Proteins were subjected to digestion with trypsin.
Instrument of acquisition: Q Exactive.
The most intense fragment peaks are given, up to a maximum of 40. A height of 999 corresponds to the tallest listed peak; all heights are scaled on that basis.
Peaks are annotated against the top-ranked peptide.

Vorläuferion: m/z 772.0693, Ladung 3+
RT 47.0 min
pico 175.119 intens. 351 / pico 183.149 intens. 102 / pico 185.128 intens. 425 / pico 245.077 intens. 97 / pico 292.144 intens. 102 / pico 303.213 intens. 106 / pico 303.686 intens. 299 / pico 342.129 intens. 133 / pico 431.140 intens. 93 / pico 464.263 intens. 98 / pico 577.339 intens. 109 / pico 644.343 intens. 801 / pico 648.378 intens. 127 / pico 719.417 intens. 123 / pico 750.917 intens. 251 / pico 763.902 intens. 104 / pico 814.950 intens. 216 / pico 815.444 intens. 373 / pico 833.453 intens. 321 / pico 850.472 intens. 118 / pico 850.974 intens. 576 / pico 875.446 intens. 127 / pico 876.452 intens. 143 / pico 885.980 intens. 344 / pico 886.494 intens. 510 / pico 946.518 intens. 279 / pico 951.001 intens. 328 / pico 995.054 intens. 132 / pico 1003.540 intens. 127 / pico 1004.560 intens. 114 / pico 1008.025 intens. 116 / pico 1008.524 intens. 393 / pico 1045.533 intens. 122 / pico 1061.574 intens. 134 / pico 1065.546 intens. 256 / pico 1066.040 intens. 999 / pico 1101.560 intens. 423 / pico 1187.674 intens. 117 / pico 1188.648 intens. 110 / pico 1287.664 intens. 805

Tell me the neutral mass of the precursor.
2313.186 Da; that is (m/z − 1.00728) times 3.

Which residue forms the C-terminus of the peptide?
R (arginine).

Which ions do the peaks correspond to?
m/z 175.119: y1
m/z 303.213: y2
m/z 875.446: y7
m/z 1003.540: y8
m/z 1187.674: y10
m/z 814.950: y14^2+
m/z 850.472: y15^2+
m/z 885.980: y16^2+
m/z 1008.025: y18^2+
m/z 1065.546: y19^2+
m/z 185.128: b2
m/z 431.140: ADDE internal
m/z 815.444: y14^2+ isotope

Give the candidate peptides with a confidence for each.
LADDEAAAQLEAIKNSIEEKR
P(correct): 0.99